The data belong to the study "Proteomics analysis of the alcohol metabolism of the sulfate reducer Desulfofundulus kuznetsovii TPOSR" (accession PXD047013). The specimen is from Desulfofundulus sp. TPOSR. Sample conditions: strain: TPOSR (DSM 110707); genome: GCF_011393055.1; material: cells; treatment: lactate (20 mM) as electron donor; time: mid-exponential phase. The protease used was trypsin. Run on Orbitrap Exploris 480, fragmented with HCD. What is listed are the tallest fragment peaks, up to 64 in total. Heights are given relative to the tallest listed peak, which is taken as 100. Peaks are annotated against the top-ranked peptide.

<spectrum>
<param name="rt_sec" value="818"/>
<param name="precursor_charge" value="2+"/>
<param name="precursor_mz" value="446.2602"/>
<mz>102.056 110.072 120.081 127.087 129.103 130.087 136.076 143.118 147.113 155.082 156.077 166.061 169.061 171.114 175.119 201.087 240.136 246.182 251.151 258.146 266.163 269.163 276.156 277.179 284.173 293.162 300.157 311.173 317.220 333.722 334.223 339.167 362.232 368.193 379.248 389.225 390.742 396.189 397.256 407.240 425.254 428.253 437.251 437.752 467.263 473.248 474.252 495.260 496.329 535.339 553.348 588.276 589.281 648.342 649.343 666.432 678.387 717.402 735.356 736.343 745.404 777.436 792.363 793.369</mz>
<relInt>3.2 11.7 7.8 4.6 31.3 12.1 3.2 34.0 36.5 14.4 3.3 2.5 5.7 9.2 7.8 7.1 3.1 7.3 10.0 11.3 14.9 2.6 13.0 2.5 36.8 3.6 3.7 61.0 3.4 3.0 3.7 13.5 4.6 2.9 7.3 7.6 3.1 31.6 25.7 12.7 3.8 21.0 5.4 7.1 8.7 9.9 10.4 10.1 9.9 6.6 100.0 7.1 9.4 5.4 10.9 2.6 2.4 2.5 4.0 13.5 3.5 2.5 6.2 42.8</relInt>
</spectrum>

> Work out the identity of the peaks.
102.056 (E immonium); 110.072 (H immonium); 129.103 (y1-H2O); 130.087 (y1-NH3); 143.118 (internal-GI-CO); 147.113 (y1); 169.061 (b2); 171.114 (internal-GI); 251.151 (internal-IH); 266.163 (y2-H2O); 277.179 (y5++); 284.173 (y2); 311.173 (a4); 333.722 (y6++); 339.167 (b4); 362.232 (y7++); 368.193 (a5); 379.248 (y3-H2O); 390.742 (y8++); 396.189 (b5); 397.256 (y3); 407.240 (internal-GVIH); 437.251 (precursor-H2O++); 467.263 (a6); 495.260 (b6); 496.329 (y4); 553.348 (y5); 666.432 (y6); 717.402 (a8); 745.404 (b8)

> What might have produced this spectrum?
[-18.0106]-EGGIGVIHK
Confidence: 0.90

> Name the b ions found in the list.
b2, b4, b5, b6 and b8.